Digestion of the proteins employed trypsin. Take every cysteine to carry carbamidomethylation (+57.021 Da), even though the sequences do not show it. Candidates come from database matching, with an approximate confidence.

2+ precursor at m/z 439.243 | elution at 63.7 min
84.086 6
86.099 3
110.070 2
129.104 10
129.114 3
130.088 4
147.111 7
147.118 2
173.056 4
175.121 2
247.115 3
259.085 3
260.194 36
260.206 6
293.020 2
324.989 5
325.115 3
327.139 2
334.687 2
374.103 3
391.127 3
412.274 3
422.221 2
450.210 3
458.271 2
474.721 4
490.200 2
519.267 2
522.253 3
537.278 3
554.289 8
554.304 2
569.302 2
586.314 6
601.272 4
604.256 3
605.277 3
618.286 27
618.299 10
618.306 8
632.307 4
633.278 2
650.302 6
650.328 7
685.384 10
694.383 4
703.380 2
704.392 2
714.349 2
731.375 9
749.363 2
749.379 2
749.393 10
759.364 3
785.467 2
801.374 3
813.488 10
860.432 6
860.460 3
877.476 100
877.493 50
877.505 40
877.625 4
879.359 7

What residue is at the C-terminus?
Lysine, K.

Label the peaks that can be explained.
y_1+ +K (147.11), y_2+ +I (260.19), y_4+ +M(+15.99)D (522.25), y_5+ +Q (650.30), y_6+ +V (749.39), b_5+ (618.29), b_6+ +I (731.38), y_1-NH3+ (130.09), y_5-CH4SO+ (586.31), y_5-H2O+ (632.31), y_5-NH3+ (633.28), y_6-CH4SO+ (685.38), b_5-CH4SO+ (554.29), b_5-NH3+ (601.27), b_6-NH3+ (714.35), prec+ (877.48), internal QM(+15.99)D (391.13), Imm-L/I (86.10)

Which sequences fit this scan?
KVQM(+15.99)DIK - 0.95

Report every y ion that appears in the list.
y1, y2, y4, y5 and y6.

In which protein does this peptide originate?
Small ribosomal subunit protein uS13 (rpsM, P56020, Helicobacter pylori), residues 73 to 79.

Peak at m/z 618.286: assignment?
Identity of m/z 618.286: b_5+ - the first 5 residues (KVQMD), charge 1+.